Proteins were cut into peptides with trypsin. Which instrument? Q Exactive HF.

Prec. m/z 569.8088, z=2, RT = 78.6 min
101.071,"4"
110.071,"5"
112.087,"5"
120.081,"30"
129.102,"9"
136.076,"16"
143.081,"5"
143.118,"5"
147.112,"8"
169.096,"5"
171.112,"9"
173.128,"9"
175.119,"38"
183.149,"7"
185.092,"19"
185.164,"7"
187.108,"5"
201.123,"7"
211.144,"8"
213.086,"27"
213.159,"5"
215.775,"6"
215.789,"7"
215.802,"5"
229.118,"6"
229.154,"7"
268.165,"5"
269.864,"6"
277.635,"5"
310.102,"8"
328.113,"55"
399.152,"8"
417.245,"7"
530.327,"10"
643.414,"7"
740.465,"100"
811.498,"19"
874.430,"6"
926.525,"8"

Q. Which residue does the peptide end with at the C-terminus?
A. Arginine, written R.

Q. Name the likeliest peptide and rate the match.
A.
* DPDAPIILER (very high)

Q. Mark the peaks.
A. 740.465 [y_6], 328.113 [b_3], 175.119 [y_1], 213.086 [b_2], 185.092 [a_2], 811.498 [y_7], 530.327 [y_4], 926.525 [y_8], 211.144 [int PI], 399.152 [b_4], 310.102 [b_3-H2O], 183.149 [int PI-CO], 417.245 [y_3], 643.414 [y_5], 169.096 [int AP], 112.087 [immonium R-NH3]

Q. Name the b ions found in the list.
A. b2, b3 and b4.

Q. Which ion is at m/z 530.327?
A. Peak at m/z 530.327, assigned y_4: the last 4 residues (ILER), charge 1+.

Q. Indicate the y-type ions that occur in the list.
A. y1, y3, y4, y5, y6, y7 and y8.